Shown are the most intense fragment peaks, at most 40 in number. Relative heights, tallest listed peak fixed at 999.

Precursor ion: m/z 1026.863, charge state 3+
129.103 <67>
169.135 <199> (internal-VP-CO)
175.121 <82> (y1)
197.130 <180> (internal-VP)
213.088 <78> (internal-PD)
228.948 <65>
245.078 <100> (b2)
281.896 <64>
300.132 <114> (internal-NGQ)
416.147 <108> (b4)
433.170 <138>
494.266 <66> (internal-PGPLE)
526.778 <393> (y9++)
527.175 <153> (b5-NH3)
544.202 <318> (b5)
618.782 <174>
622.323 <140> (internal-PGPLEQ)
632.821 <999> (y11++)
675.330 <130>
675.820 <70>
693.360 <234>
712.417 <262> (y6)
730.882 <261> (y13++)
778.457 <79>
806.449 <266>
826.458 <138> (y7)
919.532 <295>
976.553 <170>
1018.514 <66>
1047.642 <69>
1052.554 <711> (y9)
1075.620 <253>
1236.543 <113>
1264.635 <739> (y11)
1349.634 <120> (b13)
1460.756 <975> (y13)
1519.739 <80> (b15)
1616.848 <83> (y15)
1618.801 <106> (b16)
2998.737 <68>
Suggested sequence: DENGQPGPLEQALIGVPVPDPENPNNIVR 90%
Modified residues: none; Chemical formula: C133H212N38O46; Calculated monoisotopic mass: 3077.5418 Da; Share of listed intensity explained: 73%; Bonds covered: 12 of 28; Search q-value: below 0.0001; From protein: Ferredoxin hydrogenase (DEACI_0833, A0A8S0WWC6); Residues: 462-490; Organism: Acididesulfobacillus acetoxydans

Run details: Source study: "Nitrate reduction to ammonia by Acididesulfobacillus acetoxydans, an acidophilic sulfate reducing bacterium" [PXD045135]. Biological source: Acididesulfobacillus acetoxydans. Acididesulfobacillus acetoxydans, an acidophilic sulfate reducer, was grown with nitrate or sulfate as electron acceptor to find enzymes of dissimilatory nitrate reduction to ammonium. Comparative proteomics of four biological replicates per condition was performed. Conditions of this sample: strain: DSM 29876; material: cells; medium: anoxic basal medium with glycerol and yeast extract; time: mid-exponential phase; treatment: nitrate as electron acceptor (20 mM nitrate). The protease used was trypsin. MS/MS on Orbitrap Exploris 480, fragmentation by HCD.